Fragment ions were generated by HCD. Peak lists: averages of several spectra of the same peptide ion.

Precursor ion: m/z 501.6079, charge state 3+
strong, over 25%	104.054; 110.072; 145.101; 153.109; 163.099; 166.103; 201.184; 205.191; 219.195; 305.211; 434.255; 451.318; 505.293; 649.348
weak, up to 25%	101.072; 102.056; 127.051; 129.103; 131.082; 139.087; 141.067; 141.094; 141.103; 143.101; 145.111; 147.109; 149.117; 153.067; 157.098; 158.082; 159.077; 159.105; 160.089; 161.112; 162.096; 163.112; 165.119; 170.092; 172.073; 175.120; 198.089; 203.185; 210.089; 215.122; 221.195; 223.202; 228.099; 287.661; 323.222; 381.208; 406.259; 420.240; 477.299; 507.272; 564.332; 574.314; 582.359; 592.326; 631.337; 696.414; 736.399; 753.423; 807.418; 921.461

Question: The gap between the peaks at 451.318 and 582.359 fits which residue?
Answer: The gap equals 131.041 and corresponds to methionine (M), which has a residue mass of 131.040.

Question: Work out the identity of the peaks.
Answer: 451.318 = y1; 582.359 = y2; 753.423 = y4; 434.255 = b1; 505.293 = b2; 592.326 = b3; 649.348 = b4; 807.418 = b6; 921.461 = b7; 736.399 = y4-NH3; 574.314 = b3-H2O; 631.337 = b4-H2O; 406.259 = a1; 477.299 = a2; 564.332 = a3; 102.056 = imm. E; 104.054 = imm. M; 305.211 = intact tag

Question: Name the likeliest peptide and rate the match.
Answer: [+304.2054]-EASGTGNMK[+304.2054], 99%

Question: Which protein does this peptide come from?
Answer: Maltodextrin phosphorylase (malP, P00490), residues 638 to 646.

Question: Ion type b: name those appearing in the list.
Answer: b1, b2, b3, b4, b6 and b7.

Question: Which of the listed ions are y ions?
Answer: y1, y2 and y4.